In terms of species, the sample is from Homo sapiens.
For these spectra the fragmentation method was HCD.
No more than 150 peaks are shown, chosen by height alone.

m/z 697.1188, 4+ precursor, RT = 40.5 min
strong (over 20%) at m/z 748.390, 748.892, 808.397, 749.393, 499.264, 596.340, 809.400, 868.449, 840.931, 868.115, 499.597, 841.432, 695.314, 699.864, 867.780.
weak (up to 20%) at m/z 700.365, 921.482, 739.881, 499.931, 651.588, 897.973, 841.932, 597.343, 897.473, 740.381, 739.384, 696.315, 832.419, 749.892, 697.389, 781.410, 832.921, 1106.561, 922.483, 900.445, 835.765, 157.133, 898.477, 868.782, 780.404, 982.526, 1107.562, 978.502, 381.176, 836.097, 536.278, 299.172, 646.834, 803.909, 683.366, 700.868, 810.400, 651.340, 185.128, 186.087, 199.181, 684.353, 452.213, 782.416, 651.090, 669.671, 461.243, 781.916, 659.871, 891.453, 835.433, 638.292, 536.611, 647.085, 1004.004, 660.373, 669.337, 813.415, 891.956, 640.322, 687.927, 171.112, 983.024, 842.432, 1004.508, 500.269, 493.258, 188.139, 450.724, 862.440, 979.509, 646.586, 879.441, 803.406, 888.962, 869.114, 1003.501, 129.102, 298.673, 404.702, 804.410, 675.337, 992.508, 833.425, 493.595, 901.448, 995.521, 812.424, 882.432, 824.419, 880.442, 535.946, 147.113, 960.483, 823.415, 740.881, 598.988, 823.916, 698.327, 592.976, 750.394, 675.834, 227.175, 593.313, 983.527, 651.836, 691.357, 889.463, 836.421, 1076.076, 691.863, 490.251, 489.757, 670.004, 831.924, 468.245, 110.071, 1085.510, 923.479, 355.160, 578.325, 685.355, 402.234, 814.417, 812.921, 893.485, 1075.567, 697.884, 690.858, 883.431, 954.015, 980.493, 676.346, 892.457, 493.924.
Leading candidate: LAPPGEAWGILGQPPNRPNHSPPPSAK
Assignment confidence: very high
Chemical formula: C126H193N37O35; Calculated mass: 2784.4460 Da; Mass error: +0.0 ppm; Matched intensity: 66%; Cleavages seen: 16 of 26; Precursor neutral mass: 2784.446 Da; Order taken from the database: P4-A7, N16-H20, P24-A26
Matched peaks: 110.071 Imm-H | 129.102 y1-H2O | 147.113 y1 | 157.133 a2 | 171.112 internal GI | 185.128 b2 | 186.087 internal GQ | 199.181 internal IL-CO | 227.175 internal IL | 298.673 y6^2 | 299.172 internal LGQ | 355.160 internal PGEA | 381.176 internal PPGE | 402.234 y4 | 452.213 internal PPGEA | 499.264 y14^3 | 499.597 y14^3 M+1 | 499.931 y14^3 M+2 | 500.269 y14^3 M+3 | 578.325 y6-H2O | 596.340 y6 | 597.343 y6 M+1 | 638.292 internal PPGEAW | 651.090 y25^4 | 651.340 y12^2 | 651.836 y12^2 M+1 | 683.366 y7 | 690.858 y13-H2O^2 | 691.357 y13-NH3^2 | 691.863 y13-NH3^2 M+1 | 699.864 y13^2 | 700.365 y13^2 M+1 | 700.868 y13^2 M+2 | 739.384 y14-H2O^2 | 739.881 y14-NH3^2 | 740.381 y14-NH3^2 M+1 | 740.881 y14-NH3^2 M+2 | 748.390 y14^2 | 748.892 y14^2 M+1 | 749.393 y14^2 M+2 | 749.892 y14^2 M+3 | 803.406 y8-NH3 | 803.909 y15-NH3^2 | 804.410 y15-NH3^2 M+1 | 812.424 y15^2 | 812.921 y15^2 M+1 | 831.924 y16-H2O^2 | 832.419 y16-NH3^2 | 832.921 y16-NH3^2 M+1 | 833.425 y16-NH3^2 M+2 | 835.433 y24^3 | 835.765 y24^3 M+1 | 836.097 y24^3 M+2 | 840.931 y16^2 | 841.432 y16^2 M+1 | 841.932 y16^2 M+2 | 842.432 y16^2 M+3 | 867.780 y25^3 | 868.115 y25^3 M+1 | 868.449 y25^3 M+2 | 868.782 y25^3 M+3 | 879.441 b9 | 880.442 b9 M+1 | 888.962 y17-NH3^2 | 889.463 y17-NH3^2 M+1 | 891.453 y26^3 | 897.473 y17^2 | 897.973 y17^2 M+1 | 898.477 y17^2 M+2 | 954.015 y18^2 | 982.526 y19^2 | 983.024 y19^2 M+1 | 983.527 y19^2 M+2 | 1075.567 y20^2 | 1076.076 y20^2 M+1